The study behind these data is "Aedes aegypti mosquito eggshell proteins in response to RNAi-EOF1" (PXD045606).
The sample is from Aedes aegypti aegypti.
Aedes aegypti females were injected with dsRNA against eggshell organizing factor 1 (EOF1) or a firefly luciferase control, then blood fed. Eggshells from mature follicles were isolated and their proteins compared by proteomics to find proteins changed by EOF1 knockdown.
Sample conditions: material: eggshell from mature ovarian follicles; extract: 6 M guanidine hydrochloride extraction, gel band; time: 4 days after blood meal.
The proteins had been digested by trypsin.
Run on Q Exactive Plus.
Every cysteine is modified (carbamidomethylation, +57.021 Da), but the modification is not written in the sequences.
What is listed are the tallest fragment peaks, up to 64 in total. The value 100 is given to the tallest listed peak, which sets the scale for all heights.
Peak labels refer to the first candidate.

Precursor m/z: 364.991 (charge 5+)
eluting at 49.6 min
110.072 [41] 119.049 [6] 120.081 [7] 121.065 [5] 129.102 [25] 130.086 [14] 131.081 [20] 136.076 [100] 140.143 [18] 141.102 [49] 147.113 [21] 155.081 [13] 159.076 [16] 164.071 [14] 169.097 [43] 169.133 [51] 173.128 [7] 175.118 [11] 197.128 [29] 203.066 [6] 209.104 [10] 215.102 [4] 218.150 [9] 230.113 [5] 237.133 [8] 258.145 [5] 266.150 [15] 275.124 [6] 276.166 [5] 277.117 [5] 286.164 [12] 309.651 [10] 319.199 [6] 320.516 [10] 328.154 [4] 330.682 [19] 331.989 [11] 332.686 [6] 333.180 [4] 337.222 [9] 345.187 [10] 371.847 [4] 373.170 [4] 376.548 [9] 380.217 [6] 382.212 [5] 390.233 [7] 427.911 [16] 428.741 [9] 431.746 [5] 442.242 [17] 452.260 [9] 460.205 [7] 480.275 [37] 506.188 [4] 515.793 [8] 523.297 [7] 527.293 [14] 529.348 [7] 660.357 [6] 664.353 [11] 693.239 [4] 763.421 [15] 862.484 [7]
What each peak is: 147.11 y1+ +K | 218.15 y2+ +A | 319.20 y3+ +T | 390.23 y4+ +A | 527.29 y5+ +H | 664.35 y6+ +H | 763.42 y7+ +V | 382.21 y7++ | 862.48 y8+ +V | 431.75 y8++ | 480.28 y9++ +P | 320.52 y9+++ | 515.79 y10++ +A | 376.55 y11+++ +P | 159.08 b2+ +SA | 258.15 b3+ +V | 373.17 b4+ +D | 460.21 b5+ +S | 129.10 y1-H2O+ | 130.09 y1-NH3+ | 131.08 a2+ | 141.10 internal AP-CO | 169.10 internal AP | 169.13 internal PV-CO | 197.13 internal PV | 203.07 internal DS | 209.10 internal HA | 215.10 internal VD | 237.13 internal VH | 266.15 internal PAP | 275.12 internal HH | 110.07 immonium H | 136.08 immonium Y
Proposed sequence: SAVDSYAPAPVVHHATAK [secure]
Modifications: none
Share of listed intensity explained: 70%
Backbone bonds with an ion: 15 of 17
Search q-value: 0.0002
Measured neutral mass: 1819.919 Da